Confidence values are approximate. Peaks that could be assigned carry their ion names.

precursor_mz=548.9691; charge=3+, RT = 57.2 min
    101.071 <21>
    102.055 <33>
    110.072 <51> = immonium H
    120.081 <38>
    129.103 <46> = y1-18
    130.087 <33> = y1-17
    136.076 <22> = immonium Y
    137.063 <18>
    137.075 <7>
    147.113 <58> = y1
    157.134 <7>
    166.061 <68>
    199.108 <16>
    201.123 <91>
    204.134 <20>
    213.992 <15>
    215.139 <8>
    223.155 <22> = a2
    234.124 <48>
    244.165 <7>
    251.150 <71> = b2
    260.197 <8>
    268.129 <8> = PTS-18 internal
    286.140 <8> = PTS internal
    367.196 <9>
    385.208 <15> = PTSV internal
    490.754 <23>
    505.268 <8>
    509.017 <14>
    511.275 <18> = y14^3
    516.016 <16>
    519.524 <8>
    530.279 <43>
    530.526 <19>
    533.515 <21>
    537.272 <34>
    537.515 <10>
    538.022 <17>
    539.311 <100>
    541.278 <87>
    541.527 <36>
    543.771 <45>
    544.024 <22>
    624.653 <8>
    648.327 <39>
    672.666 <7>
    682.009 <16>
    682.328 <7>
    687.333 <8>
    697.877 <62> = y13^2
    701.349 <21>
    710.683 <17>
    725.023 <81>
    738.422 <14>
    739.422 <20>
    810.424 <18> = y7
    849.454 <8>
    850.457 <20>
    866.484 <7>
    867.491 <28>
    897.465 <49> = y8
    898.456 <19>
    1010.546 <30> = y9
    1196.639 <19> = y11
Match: IHPTSVISGYRLACK
Estimated confidence: 90%
PTMs: none; Elemental formula: C73H121N21O20S; Monoisotopic mass: 1643.8817 Da; Error: +2.3 ppm; Share of listed intensity explained: 30%; Cleavages seen: 7 of 14; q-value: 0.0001; Protein's organism: Mus musculus

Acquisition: This sample is of Mus musculus origin. Sample details: strain: C57BL/10J; extract: SDS lysate, MED FASP LysC and trypsin digest. The proteins were cleaved with trypsin. The instrument was Q Exactive HF, and the fragmentation method was HCD.